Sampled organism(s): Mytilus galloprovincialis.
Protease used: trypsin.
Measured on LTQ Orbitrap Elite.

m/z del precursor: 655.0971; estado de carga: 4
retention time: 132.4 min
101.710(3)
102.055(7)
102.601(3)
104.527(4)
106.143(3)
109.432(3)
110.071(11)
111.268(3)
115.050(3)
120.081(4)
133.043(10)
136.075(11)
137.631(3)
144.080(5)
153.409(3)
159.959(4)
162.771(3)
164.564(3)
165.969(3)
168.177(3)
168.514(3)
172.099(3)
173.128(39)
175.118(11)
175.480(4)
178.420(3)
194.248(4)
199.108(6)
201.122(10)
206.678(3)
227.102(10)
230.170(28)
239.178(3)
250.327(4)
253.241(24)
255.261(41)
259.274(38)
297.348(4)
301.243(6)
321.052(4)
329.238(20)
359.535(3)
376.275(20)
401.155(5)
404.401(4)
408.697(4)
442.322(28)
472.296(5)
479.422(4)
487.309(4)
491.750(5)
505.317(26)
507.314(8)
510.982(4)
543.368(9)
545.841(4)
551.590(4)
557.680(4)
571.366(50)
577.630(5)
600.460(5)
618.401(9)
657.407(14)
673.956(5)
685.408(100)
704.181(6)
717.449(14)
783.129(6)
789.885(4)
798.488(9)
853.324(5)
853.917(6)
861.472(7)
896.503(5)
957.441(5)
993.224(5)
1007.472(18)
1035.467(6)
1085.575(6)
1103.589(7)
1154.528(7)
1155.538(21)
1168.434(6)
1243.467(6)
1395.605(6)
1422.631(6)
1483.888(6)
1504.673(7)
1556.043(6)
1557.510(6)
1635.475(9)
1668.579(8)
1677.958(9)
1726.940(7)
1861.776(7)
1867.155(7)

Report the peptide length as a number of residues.
It has 18 residues.

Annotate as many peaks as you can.
  376.275 y1 +K[+229.1629]
  505.317 y2 +E
  618.401 y3 +L
  329.238 b1 +[+229.1629]-V
  442.322 b2 +L
  571.366 b3 +E
  685.408 b4 +N
  798.488 b5 +L
  487.309 y2-H2O
  301.243 a1
  543.368 a3
  657.407 a4
  102.055 immonium E
  133.043 immonium C(cam)
  230.170 whole tag

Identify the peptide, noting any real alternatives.
[+229.1629]-VLENLNC[+57.0215]GNDERIDQLEK[+229.1629] (confidence 99%)

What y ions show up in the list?
y1, y2 and y3.

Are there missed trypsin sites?
1 missed: after R12.

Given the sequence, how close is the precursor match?
The m/z should be 655.0969 in theory, so the error is +0.4 ppm.

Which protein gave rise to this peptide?
Tropomyosin (P91958), residues 129 to 146; the same sequence is also encoded elsewhere (other genes: 1).